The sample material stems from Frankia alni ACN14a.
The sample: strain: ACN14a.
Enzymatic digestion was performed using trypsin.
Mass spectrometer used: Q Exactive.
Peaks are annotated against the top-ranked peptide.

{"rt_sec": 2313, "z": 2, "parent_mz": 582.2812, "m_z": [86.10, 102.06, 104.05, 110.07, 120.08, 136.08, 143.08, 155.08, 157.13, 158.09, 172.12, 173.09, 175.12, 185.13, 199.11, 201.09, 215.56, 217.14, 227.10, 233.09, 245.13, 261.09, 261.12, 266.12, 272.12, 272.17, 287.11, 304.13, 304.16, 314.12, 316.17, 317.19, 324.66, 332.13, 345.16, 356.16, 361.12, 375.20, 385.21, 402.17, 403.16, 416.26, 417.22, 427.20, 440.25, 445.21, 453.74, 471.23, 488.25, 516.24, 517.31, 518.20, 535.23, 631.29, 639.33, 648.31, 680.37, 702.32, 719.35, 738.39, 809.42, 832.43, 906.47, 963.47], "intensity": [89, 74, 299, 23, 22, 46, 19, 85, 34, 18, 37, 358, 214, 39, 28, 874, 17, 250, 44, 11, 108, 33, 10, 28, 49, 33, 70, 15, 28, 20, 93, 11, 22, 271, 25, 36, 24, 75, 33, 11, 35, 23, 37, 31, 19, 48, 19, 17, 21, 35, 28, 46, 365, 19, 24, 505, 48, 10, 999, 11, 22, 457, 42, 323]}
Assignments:
y1 +R: 175.12
y2 +E: 304.16
y3 +A: 375.20
y4 +C(cam): 535.23
y5 +I: 648.31
y5^2: 324.66
y6 +A: 719.35
y7 +L: 832.43
y8 +M: 963.47
b2 +AE: 201.09
b3 +M: 332.13
b4 +L: 445.21
b5 +A: 516.24
y1-NH3: 158.09
y4-NH3: 518.20
y5-NH3: 631.29
y6-NH3: 702.32
b3-H2O: 314.12
b4-H2O: 427.20
a2: 173.09
a3: 304.13
a4: 417.22
a5: 488.25
internal-LA-CO: 157.13
internal-LA: 185.13
internal-ML-CO: 217.14
internal-EM-CO: 233.09
internal-ML: 245.13
internal-EM: 261.09
internal-MLA: 316.17
internal-AIC(cam): 345.16
internal-C(cam)AE: 361.12
imm L/I: 86.10
imm E: 102.06
imm M: 104.05
Sequence: AEMLAIC(cam)AER, 99%
Modified residues: carbamidomethylation on C7 | Formula: C47H82N14O16S2 | Calculated mass: 1162.5475 Da | Organism: Frankia alni | Observed mass: 1162.548 Da | Stretches of unproven order: A1-E2
Likely also present: GAHPYLVTPEYTVAAR/3 at m/z 582.30, with b3 266.12, y3 317.19, y4 416.26, y5 517.31, b6 639.33, y6 680.37, b7 738.39, y7 809.42, y8 906.47